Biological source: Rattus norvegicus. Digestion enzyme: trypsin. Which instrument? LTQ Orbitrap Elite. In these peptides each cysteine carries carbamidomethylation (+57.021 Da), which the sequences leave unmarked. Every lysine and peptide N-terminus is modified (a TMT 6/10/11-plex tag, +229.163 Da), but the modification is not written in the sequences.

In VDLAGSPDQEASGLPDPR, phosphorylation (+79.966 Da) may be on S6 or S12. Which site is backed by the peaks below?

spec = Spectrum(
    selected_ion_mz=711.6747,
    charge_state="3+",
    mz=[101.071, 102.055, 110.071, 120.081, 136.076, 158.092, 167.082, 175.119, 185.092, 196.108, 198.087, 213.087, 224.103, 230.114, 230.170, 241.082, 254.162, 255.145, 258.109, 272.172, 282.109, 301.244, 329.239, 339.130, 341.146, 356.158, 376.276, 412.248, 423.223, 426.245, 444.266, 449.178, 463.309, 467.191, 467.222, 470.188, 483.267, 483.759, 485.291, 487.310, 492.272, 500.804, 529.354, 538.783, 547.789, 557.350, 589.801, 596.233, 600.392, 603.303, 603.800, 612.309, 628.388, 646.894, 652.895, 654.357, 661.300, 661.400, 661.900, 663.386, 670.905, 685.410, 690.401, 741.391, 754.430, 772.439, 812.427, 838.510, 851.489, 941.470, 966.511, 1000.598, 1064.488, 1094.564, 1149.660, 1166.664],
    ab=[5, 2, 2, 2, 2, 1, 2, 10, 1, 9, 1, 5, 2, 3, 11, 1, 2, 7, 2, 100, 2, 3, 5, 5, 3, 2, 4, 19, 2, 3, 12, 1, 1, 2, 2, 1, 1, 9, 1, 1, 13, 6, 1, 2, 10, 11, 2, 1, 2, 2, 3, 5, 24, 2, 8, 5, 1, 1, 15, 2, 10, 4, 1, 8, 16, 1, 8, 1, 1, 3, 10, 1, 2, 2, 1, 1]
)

The ion evidence from y7 at 741.391, y8 at 812.427 and y9 at 941.470 matches a modified S6 and not a modification on S12. The site is S6, that is, VDLAGS(ph)PDQEASGLPDPR.

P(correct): 99%
Peaks accounted for: 175.119 y1 +R, 272.172 y2 +P, 654.357 y6, 741.391 y7 +S, 812.427 y8 +A, 941.470 y9 +E, 329.239 b1 +V, 444.266 b2 +D, 557.350 b3 +L, 628.388 b4 +A, 685.410 b5 +G, 1064.488 b8 +S(ph)PD, 158.092 y1-NH3, 254.162 y2-H2O, 255.145 y2-NH3, 467.222 y4-NH3, 754.430 b6-H3PO4, 851.489 b7-H3PO4, 966.511 b8-H3PO4, 1094.564 b9-H3PO4, 301.244 a1, 529.354 a3, 600.392 a4, 185.092 PD-CO internal, 213.087 PD internal, 230.114 QE-CO internal, 258.109 QE internal, 341.146 PDQ internal, 423.223 LPDP internal, 470.188 PDQE internal, 101.071 Q immonium, 102.055 E immonium, 230.170 tag ion